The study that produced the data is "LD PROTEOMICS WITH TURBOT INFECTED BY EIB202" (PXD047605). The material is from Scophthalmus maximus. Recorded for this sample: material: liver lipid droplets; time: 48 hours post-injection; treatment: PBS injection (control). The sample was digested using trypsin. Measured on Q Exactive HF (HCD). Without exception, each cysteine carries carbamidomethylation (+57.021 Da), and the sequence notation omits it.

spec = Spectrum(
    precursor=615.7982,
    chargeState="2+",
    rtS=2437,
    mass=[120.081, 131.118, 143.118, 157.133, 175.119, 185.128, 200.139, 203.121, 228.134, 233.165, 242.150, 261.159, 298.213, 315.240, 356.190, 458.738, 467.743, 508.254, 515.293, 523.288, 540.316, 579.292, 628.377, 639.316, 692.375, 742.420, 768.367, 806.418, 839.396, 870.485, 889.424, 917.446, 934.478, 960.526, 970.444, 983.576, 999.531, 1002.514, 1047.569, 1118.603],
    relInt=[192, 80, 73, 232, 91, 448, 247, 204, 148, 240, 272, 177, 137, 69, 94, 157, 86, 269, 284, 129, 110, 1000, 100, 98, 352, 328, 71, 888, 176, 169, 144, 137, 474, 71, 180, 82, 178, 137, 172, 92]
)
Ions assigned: 233.165 a2, 120.081 Imm-F, 970.444 y9, 261.159 b2, 839.396 y8, 639.316 y6, 768.367 y7
First choice: LFMAEALQGHN
Confidence in the match: 90%
Formula: C54H83N15O16S
Calculated monoisotopic mass: 1229.5863 Da
Precursor mass error: -3.6 ppm
Matched intensity: 13%
Backbone bonds with an ion: 4 of 10
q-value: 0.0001
Stretches of unproven order: L1-F2, A6-N11
Probable co-eluting peptide: LGQAGLLM(ox)SAVR, charge 2, m/z 616.34; its peaks: 175.119 y1, 540.316 b6, 579.292 y5, 692.375 y6, 1118.603 y11